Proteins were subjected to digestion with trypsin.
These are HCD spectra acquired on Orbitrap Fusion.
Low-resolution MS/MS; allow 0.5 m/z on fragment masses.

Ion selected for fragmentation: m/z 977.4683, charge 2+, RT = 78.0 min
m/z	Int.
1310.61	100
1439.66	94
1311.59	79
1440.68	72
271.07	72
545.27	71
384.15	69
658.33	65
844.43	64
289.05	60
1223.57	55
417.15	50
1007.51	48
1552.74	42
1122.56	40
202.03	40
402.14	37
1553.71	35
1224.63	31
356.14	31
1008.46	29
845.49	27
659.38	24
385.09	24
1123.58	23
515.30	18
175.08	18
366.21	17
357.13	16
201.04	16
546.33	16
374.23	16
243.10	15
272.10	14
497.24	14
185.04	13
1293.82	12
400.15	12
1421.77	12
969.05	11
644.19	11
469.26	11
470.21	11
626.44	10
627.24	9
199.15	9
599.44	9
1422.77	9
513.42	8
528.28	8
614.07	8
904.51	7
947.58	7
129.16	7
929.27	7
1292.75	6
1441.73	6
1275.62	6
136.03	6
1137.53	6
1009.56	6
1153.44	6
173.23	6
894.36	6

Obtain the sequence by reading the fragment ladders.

Precursor at m/z 977.4683 and 2+, hence neutral mass 1952.922 Da.

y series (read from the C-terminus; start 19.018, water plus a proton):
y1 175.08: +156.06 = R
y3 417.15: +242.07 = tentatively E + L/I, or K/Q + N, order unknown
y4 545.27: +128.12 = K/Q
y5 658.33: +113.06 = L/I
y6 844.43: +186.10 = W
y7 1007.51: +163.08 = Y
y8 1122.56: +115.05 = D
y9 1223.57: +101.01 = T
y10 1310.61: +87.04 = S
y11 1439.66: +129.05 = E
y12 1552.74: +113.08 = L/I
Difference between MH+ and the last y ion: 401.19 = an open gap

b ladder, starting at 1.007 for a proton, read from the N-terminus:
b2 202.03: +201.02 = tentatively N + S, order unknown
b3 289.05: +87.02 = S
b4 402.14: +113.09 = L/I
b5 515.30: +113.16 = L/I
b6 644.19: +128.89 = E
b? 947.58: +303.39 = tentatively F + R, or M(+15.99) + R, order unknown

These singly charged ions give only part of the sequence: (201.02 Da)SLLESTDYWL(K/Q)(242.07 Da)R. Each L may be isoleucine.

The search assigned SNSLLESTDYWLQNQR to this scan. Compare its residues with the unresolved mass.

- SN: calculated 201.075, observed 201.02
- NQ: calculated 242.102, observed 242.07
Calculated mass 1952.923 Da; observed 1952.922 Da.

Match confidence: 99%
Assignments:
136.03 → Y immonium
175.08 → y1+
185.04 → b2-NH3+
202.03 → b2+
271.07 → b3-H2O+
289.05 → b3+
374.23 → a4+
384.15 → b4-H2O+
400.15 → y3-NH3+
402.14 → b4+
417.15 → y3+
497.24 → b5-H2O+
515.30 → b5+
528.28 → y4-NH3+
545.27 → y4+
546.33 → y4+ 13C
626.44 → b6-H2O+
644.19 → b6+
658.33 → y5+
659.38 → y5+ 13C
844.43 → y6+
845.49 → y6+ 13C
929.27 → b9-H2O+
947.58 → b9+
1007.51 → y7+
1008.46 → y7+ 13C
1122.56 → y8+
1123.58 → y8+ 13C
1223.57 → y9+
1224.63 → y9+ 13C
1292.75 → y10-H2O+
1310.61 → y10+
1311.59 → y10+ 13C
1439.66 → y11+
1440.68 → y11+ 13C
1552.74 → y12+
1553.71 → y12+ 13C